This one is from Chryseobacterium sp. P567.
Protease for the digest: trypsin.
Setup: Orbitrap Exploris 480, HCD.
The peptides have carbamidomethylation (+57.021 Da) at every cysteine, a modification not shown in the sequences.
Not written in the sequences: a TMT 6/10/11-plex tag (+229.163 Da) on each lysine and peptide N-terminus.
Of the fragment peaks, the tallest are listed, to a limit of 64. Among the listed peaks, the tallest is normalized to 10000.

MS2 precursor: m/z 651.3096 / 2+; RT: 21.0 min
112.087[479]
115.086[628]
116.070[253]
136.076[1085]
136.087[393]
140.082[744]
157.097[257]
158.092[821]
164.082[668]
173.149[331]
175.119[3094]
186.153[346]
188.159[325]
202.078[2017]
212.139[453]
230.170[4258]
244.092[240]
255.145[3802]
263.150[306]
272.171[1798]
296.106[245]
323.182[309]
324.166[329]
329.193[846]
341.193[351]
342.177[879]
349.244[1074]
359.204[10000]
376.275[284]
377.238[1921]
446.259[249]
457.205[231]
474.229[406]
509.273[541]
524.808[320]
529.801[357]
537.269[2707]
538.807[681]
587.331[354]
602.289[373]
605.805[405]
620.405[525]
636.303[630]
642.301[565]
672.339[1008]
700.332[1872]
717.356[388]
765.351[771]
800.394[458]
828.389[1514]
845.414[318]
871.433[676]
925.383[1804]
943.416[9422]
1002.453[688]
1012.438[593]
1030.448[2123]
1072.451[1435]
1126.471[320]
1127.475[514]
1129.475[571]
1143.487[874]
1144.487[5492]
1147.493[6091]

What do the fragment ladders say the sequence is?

The uncharged mass of the precursor at m/z 651.3096 (2+) is 1300.605 Da.

y series (read from the C-terminus; start 19.018, water plus a proton):
y1 175.119: +156.101 = R
y2 272.171: +97.052 = P
y3 359.204: +87.033 = S
y4 474.229: +115.025 = D
y5 602.289: +128.060 = Q
y6 765.351: +163.062 = Y
y7 925.383: +160.032 = C(+57.02)
MH+ exceeds the last y ion by 376.23, corresponding to F with the terminal +229.16

From the N-terminus, the b series, with one proton (1.007) as its origin:
b1 377.238: +376.231 = F with the terminal +229.16
b2 537.269: +160.031 = C(+57.02)
b3 700.332: +163.063 = Y
b4 828.389: +128.057 = Q
b5 943.416: +115.027 = D
b6 1030.448: +87.032 = S
The whole peptide (MH+ - H2O) lies 253.15 above the last b ion, matching possibly P + R

This spectrum was matched to FCYQDSPR, which has a computed mass of 1300.607 Da.

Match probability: 99%
Fragment matches:
mz,ion
112.087,immonium R-NH3
136.076,immonium Y
158.092,y1-NH3
175.119,y1
230.170,tag ion
244.092,internal QD
255.145,y2-NH3
272.171,y2
341.193,y3-H2O
342.177,y3-NH3
349.244,a1
359.204,y3
377.238,b1
457.205,y4-NH3
474.229,y4
509.273,a2
537.269,b2
602.289,y5
642.301,precursor-H2O++
672.339,a3
700.332,b3
765.351,y6
800.394,a4
828.389,b4
925.383,y7
943.416,b5
1002.453,a6
1012.438,b6-H2O
1030.448,b6